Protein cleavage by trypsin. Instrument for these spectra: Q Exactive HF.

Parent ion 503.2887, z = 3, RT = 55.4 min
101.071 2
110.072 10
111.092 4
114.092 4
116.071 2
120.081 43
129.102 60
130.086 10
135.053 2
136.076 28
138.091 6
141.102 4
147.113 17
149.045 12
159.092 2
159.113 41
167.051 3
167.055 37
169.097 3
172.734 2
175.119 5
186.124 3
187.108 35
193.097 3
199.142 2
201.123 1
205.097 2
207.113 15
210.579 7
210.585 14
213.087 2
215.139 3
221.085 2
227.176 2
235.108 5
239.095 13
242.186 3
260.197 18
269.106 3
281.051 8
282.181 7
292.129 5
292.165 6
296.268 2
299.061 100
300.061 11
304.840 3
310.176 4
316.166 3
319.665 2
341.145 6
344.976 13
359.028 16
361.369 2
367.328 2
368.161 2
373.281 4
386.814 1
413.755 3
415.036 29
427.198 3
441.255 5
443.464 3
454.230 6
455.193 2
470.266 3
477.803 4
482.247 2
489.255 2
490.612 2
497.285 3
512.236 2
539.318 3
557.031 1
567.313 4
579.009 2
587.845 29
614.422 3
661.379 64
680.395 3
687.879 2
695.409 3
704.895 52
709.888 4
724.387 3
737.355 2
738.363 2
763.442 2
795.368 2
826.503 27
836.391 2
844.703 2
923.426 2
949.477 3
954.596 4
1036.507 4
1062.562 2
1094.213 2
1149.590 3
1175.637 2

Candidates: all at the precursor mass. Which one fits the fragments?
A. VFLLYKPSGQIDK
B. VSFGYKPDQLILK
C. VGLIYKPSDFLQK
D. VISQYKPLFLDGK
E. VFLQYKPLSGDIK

B; VSFGYKPDQLILK. Matched fragment ions of the b and y series: 3 for A, 12 for B, 3 for C, 2 for D and 4 for E.

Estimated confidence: 99%
Ions assigned:
- Q immonium, 101.071
- F immonium, 120.081
- y1-H2O, 129.102
- y1-NH3, 130.086
- Y immonium, 136.076
- y1, 147.113
- a2, 159.113
- b2-H2O, 169.097
- b2, 187.108
- int FG, 205.097
- int SF-CO, 207.113
- int PD, 213.087
- int LI, 227.176
- int SF, 235.108
- y2-H2O, 242.186
- y2, 260.197
- int SFG, 292.129
- int YK, 292.165
- b3-H2O, 316.166
- int PDQ, 341.145
- int FGY, 368.161
- y3, 373.281
- y7 2+, 413.755
- y11 3+, 441.255
- int PDQL, 454.230
- int SFGY, 455.193
- y12 3+, 470.266
- y8 2+, 477.803
- precursor-H2O 3+, 497.285
- int PDQLI, 567.313
- y10 2+, 587.845
- y5, 614.422
- y11 2+, 661.379
- int PDQLIL, 680.395
- y12 2+, 704.895
- y7, 826.503
- y8, 954.596